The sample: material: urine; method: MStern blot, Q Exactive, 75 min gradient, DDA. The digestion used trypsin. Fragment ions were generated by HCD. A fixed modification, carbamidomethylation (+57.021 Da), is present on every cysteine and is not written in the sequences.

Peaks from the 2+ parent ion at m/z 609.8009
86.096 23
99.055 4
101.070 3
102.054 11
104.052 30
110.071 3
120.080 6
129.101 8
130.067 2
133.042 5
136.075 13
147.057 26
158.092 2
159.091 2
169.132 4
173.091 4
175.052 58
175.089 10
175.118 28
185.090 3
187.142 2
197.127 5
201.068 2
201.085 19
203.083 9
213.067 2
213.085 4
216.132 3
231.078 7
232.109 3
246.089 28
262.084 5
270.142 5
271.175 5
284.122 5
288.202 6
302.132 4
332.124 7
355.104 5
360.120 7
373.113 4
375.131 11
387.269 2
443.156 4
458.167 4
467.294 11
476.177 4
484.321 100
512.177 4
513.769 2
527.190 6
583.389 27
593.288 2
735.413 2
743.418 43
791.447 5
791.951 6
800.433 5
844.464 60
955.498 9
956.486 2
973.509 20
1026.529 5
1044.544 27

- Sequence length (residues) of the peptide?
  10 residues in total.

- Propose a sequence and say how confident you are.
  [Carbamyl]-MAETCVPVLR
Conf.: near certain
Alternative assignments: none found

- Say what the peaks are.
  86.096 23 immonium L/I
99.055 4 none
101.070 3 none
102.054 11 immonium E
104.052 30 immonium M
110.071 3 none
120.080 6 none
129.101 8 none
130.067 2 none
133.042 5 immonium C(cam)
136.075 13 none
147.057 26 a1
158.092 2 y1-NH3
159.091 2 none
169.132 4 internal-VP-CO
173.091 4 internal-AE-CO
175.052 58 b1
175.089 10 none
175.118 28 y1
185.090 3 none
187.142 2 none
197.127 5 internal-VP
201.068 2 none
201.085 19 internal-AE
203.083 9 none
213.067 2 none
213.085 4 none
216.132 3 none
231.078 7 none
232.109 3 none
246.089 28 b2
262.084 5 internal-TC
270.142 5 none
271.175 5 y2-NH3
284.122 5 internal-AET-H2O
288.202 6 y2
302.132 4 internal-AET
332.124 7 none
355.104 5 none
360.120 7 none
373.113 4 none
375.131 11 b3
387.269 2 y3
443.156 4 none
458.167 4 b4-H2O
467.294 11 y4-NH3
476.177 4 b4
484.321 100 y4
512.177 4 none
513.769 2 y9-H2O(2+)
527.190 6 none
583.389 27 y5
593.288 2 none
735.413 2 none
743.418 43 y6
791.447 5 none
791.951 6 none
800.433 5 none
844.464 60 y7
955.498 9 y8-H2O
956.486 2 y8-NH3
973.509 20 y8
1026.529 5 y9-H2O
1044.544 27 y9

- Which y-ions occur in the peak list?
  y1, y2, y3, y4, y5, y6, y7, y8 and y9.

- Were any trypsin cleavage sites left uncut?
  None were missed.